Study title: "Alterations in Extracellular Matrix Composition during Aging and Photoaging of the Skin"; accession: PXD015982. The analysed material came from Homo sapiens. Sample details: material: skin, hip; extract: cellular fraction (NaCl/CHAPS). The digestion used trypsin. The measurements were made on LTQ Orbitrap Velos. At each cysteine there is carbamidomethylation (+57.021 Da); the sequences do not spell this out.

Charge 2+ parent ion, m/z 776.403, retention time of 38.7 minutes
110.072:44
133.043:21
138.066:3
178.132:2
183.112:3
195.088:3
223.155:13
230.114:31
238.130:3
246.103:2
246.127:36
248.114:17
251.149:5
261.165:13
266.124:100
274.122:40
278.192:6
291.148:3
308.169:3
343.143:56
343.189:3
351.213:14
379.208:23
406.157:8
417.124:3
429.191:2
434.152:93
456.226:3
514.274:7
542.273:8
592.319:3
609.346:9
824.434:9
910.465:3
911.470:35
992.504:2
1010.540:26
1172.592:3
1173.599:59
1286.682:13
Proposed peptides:
#1 QHLYSVFDRATSK (0.85)
PTMs: none
Elemental formula: C69H106N20O21
Calculated mass: 1550.7841 Da
Matched intensity: 44%
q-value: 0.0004
Species: Homo sapiens
Peak annotations: 266.124 = b2, 1173.599 = y10, 110.072 = imm. H, 1010.540 = y9, 379.208 = b3, 248.114 = b2-H2O, 351.213 = a3, 1286.682 = y11, 824.434 = y7, 542.273 = b4, 238.130 = a2, 992.504 = y9-H2O